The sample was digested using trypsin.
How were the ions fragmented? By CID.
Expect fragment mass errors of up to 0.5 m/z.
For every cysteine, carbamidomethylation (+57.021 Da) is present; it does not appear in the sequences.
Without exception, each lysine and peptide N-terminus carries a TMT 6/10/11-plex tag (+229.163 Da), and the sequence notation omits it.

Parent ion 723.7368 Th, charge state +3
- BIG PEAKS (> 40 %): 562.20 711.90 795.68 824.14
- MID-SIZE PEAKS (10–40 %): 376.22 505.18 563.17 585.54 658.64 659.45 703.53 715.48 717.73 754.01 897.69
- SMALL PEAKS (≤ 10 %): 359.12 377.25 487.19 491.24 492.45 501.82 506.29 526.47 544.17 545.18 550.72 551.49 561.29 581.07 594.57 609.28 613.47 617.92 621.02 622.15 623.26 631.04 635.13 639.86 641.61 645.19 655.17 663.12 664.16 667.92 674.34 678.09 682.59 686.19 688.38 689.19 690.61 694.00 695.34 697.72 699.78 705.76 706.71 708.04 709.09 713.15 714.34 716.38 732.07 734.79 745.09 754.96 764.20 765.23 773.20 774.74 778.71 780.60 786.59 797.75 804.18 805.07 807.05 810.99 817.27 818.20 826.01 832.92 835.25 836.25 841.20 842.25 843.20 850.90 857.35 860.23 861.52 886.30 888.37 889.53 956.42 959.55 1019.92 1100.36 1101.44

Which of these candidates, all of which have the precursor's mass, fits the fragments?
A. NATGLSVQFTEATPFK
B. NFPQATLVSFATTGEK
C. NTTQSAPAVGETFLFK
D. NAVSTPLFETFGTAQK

Answer: B
Series b and y, matched ions: 4 for A, 11 for B, 5 for C and 4 for D.

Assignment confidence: firm
Interpreted peaks: 376.22 (y1), 377.25 (y1 13C), 505.18 (y2), 506.29 (y2 13C), 562.20 (y3), 563.17 (y3 13C), 585.54 (b9-H2O 2+), 658.64 (b10-H2O 2+), 663.12 (y4), 664.16 (y4 13C), 703.53 (b11 2+), 717.73 (parent-H2O 3+), 754.01 (b12 2+), 795.68 (b13-H2O 2+), 824.14 (b14-H2O 2+), 897.69 (b15 2+), 1100.36 (b8), 1101.44 (b8 13C)